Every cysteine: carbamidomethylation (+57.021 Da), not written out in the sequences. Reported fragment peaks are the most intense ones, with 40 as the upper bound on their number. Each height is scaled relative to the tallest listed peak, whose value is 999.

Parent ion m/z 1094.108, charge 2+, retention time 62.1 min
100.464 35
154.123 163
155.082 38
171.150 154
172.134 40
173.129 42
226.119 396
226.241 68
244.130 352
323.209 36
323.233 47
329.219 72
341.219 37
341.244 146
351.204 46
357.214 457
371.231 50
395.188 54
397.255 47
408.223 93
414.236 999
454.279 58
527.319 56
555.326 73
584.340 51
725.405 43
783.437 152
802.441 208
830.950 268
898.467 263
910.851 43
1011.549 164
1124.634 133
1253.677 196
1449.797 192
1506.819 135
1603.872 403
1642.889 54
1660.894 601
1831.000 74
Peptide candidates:
1. (carb)-TVLGIGPGPVELIDEVTGHLK, probability 0.90
Modified residues: carbamylation on the N-terminus; Calculated monoisotopic mass: 2186.1947 Da; Explained intensity: 85%; Cleavages seen: 15 of 20; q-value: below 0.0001; Taxon: Mus musculus; Precursor neutral mass: 2186.201 Da
Peaks accounted for:
100.464 35 n/a
154.123 163 n/a
155.082 38 int(GP)
171.150 154 n/a
172.134 40 n/a
173.129 42 n/a
226.119 396 b2-H2O
226.241 68 n/a
244.130 352 b2
323.209 36 n/a
323.233 47 n/a
329.219 72 a3
341.219 37 int(LGIG)
341.244 146 n/a
351.204 46 int(PGPV)
357.214 457 b3
371.231 50 n/a
395.188 54 n/a
397.255 47 y3
408.223 93 n/a
414.236 999 b4
454.279 58 y4
527.319 56 b5
555.326 73 y5
584.340 51 b6
725.405 43 y13++
783.437 152 y7
802.441 208 y15++
830.950 268 y16++
898.467 263 y8
910.851 43 n/a
1011.549 164 y9
1124.634 133 y10
1253.677 196 y11
1449.797 192 y13
1506.819 135 y14
1603.872 403 y15
1642.889 54 y16-H2O
1660.894 601 y16
1831.000 74 y18

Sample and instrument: Organism(s): Mus musculus. Sample details: strain: NIH3T3; material: cell lysate; extract: biotinylated 20(S)-hydroxycholesterol probe pulldown. Enzyme: trypsin. Tandem mass spectra were obtained by HCD.